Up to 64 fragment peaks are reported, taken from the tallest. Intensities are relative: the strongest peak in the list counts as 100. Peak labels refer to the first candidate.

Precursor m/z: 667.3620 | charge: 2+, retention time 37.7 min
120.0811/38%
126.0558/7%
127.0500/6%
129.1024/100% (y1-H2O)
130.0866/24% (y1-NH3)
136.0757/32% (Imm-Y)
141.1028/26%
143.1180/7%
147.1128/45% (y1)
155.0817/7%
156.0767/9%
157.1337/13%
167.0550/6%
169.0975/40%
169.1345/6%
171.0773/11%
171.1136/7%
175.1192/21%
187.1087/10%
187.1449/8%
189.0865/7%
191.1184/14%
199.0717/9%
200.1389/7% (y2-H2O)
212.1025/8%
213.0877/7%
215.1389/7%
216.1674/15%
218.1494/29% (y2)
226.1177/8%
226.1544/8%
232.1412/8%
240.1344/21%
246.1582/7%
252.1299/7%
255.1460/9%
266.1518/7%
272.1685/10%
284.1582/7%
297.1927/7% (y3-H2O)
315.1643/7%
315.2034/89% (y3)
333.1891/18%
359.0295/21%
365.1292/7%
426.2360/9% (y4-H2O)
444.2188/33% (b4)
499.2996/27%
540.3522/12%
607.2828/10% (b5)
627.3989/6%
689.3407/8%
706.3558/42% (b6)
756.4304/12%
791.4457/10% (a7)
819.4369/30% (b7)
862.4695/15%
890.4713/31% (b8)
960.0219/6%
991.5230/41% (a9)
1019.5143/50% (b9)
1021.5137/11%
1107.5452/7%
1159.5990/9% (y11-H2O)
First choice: RATDYVLAEPAK [confident, 99%]
PTMs: none; Error: +4.3 ppm; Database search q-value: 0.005; Measured neutral mass: 1332.709 Da; Residues whose order the peaks leave open: R1-D4

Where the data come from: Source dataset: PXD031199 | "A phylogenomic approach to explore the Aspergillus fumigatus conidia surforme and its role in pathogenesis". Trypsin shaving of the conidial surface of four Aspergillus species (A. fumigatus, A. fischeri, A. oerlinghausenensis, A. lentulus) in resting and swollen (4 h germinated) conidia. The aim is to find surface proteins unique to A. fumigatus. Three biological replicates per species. Sample conditions: material: conidial surface peptides (trypsin shaving); medium: potato dextrose agar. Proteolysis: trypsin. Spectra were acquired on Q Exactive HF.